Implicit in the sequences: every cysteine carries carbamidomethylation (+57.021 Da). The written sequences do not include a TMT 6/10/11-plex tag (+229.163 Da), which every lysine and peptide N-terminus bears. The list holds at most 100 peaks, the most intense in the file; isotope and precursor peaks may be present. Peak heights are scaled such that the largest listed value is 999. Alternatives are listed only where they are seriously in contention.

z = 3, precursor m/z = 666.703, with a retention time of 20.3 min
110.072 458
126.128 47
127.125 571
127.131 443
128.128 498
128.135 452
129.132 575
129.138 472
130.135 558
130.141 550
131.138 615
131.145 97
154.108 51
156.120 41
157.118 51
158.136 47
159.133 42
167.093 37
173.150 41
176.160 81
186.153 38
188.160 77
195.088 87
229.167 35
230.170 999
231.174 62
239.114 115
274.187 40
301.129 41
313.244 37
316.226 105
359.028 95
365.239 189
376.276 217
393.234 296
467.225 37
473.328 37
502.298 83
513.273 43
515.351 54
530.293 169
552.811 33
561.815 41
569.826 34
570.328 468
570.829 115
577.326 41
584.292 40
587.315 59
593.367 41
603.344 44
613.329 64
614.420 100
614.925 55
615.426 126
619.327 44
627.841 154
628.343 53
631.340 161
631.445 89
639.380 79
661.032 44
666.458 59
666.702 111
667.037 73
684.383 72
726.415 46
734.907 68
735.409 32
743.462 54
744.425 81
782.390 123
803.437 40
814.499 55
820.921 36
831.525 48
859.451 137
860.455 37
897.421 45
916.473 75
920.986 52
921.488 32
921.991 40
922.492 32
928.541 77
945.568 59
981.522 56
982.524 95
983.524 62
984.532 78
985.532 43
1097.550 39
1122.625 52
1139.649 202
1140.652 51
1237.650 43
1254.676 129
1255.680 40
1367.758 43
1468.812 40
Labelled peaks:
| m/z | ion |
|---|---|
| 376.276 | y1+ |
| 631.445 | y3+ |
| 316.226 | y3++ |
| 831.525 | y5+ |
| 945.568 | y6+ |
| 1139.649 | y8+ |
| 570.328 | y8++ |
| 1254.676 | y9+ |
| 627.841 | y9++ |
| 1367.758 | y10+ |
| 684.383 | y10++ |
| 1468.812 | y11+ |
| 734.907 | y11++ |
| 803.437 | y12++ |
| 393.234 | b1+ |
| 530.293 | b2+ |
| 631.340 | b3+ |
| 744.425 | b4+ |
| 859.451 | b5+ |
| 916.473 | b6+ |
| 584.292 | b8++ |
| 515.351 | y2-NH3+ |
| 614.420 | y3-NH3+ |
| 743.462 | y4-NH3+ |
| 814.499 | y5-NH3+ |
| 928.541 | y6-NH3+ |
| 1122.625 | y8-NH3+ |
| 561.815 | y8-NH3++ |
| 1237.650 | y9-NH3+ |
| 619.327 | y9-NH3++ |
| 613.329 | b3-H2O+ |
| 726.415 | b4-H2O+ |
| 365.239 | a1+ |
| 502.298 | a2+ |
| 603.344 | a3+ |
| 661.032 | p-NH3+++ |
| 666.702 | p+++ |
| 167.093 | internal-GH-CO |
| 195.088 | internal-GH |
| 239.114 | internal-HT |
| 467.225 | internal-HTIN[Deamidated] |
| 110.072 | imm. H |
| 230.170 | intact tag |
| 126.128 | tag reporter |
| 127.125 | tag reporter |
| 127.131 | tag reporter |
| 128.128 | tag reporter |
| 128.135 | tag reporter |
| 129.132 | tag reporter |
| 129.138 | tag reporter |
| 130.135 | tag reporter |
| 130.141 | tag reporter |
| 131.138 | tag reporter |
| 131.145 | tag reporter |
| 231.174 | intact tag isotope |
| 570.829 | y8++ isotope |
| 628.343 | y9++ isotope |
| 667.037 | p+++ isotope |
| 735.409 | y11++ isotope |
| 860.455 | b5+ isotope |
| 1140.652 | y8+ isotope |
| 1255.680 | y9+ isotope |
Peptide: YHTIN[Deamidated]GHNAEVRK
Probability: 99%
Explained intensity: 84%
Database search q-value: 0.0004
Source protein: Heterogeneous nuclear ribonucleoproteins A2/B1 (HNRNPA2B1, P22626)
Measured neutral mass: 1997.087 Da
Order not shown by the fragments: A9-E10, V11-R12

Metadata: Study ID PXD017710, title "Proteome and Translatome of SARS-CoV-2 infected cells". The sample was sourced from Homo sapiens. Experimental condition: run type: fraction series; material: cells; fraction: 7. Digest: trypsin. Fragment spectra were generated by HCD and measured on Q Exactive HF.